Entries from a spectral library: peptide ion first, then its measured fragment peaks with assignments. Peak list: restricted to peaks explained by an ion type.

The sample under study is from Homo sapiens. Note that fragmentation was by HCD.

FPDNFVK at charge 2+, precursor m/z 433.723
<pre>
120.08: 1.00 = Imm-F
129.10: 0.10 = y1-H2O
130.09: 0.11 = y1-NH3
147.11: 0.15 = y1
185.09: 0.03 = internal PD-CO
213.09: 0.07 = internal PD
217.13: 0.07 = a2
230.08: 0.08 = internal DN
234.12: 0.02 = internal NF-CO
245.13: 0.02 = b2
246.18: 0.07 = y2
262.12: 0.03 = internal NF
327.13: 0.16 = internal PDN
351.68: 0.01 = y6-NH3 2+
360.19: 0.71 = y6 2+
377.14: 0.12 = internal DNF
393.25: 0.05 = y3
446.20: 0.16 = a4
457.17: 0.06 = b4-NH3
474.20: 0.26 = b4
476.21: 0.02 = internal DNFV
490.27: 0.02 = y4-NH3
507.29: 0.16 = y4
573.26: 0.08 = internal PDNFV
593.27: 0.03 = a5
605.29: 0.02 = y5-NH3
621.26: 0.03 = b5
622.32: 0.37 = y5
701.36: 0.01 = y6-H2O
702.35: 0.02 = y6-NH3
719.37: 0.59 = y6
</pre>
Estimated confidence: 99%

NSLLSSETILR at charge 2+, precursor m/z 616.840
<pre>
173.13: 0.04 = internal SL-CO
174.09: 0.11 = a2
175.12: 0.07 = y1
184.07: 0.04 = b2-H2O
199.18: 0.06 = internal LL-CO
201.12: 0.06 = internal SL
202.08: 0.21 = b2
227.17: 0.03 = internal LL
287.17: 0.06 = a3
288.20: 0.03 = y2
297.15: 0.18 = b3-H2O
298.14: 0.08 = b3-NH3
315.17: 0.44 = b3
401.28: 0.02 = y3
428.25: 0.03 = b4
502.33: 0.09 = y4
631.38: 0.06 = y5
718.41: 0.21 = y6
787.43: 0.04 = y7-H2O
805.44: 1.00 = y7
900.51: 0.04 = y8-H2O
918.52: 0.74 = y8
1031.61: 0.21 = y9
</pre>
Estimated confidence: 90%

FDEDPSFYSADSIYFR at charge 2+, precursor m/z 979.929
<pre>
136.08: 0.11 = Imm-Y
167.08: 0.09 = internal PS-H2O
175.12: 0.18 = y1
185.09: 0.16 = internal PS
235.11: 0.27 = a2
245.08: 0.12 = internal DE
263.10: 0.41 = b2
314.15: 0.12 = internal PSF-H2O
332.16: 0.11 = internal PSF
360.10: 0.15 = internal DED
392.15: 0.12 = b3
485.25: 0.17 = y3
507.17: 0.21 = b4
685.37: 0.39 = y5
726.84: 0.15 = y12 2+
800.39: 0.19 = y6
871.43: 0.26 = y7
958.46: 0.81 = y8
1121.53: 0.87 = y9
1268.60: 0.40 = y10
1355.63: 0.37 = y11
1452.68: 1.00 = y12
1567.71: 0.13 = y13
</pre>
Estimated confidence: 99%

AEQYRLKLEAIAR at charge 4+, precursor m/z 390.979
<pre>
136.08: 0.49 = Imm-Y
175.12: 0.40 = y1
246.16: 0.48 = y2
359.24: 0.28 = y3
430.28: 1.00 = y4
497.29: 0.14 = y12 3+
559.32: 0.89 = y5
616.88: 0.13 = y10 2+
672.40: 0.38 = y6
</pre>
Estimated confidence: 99%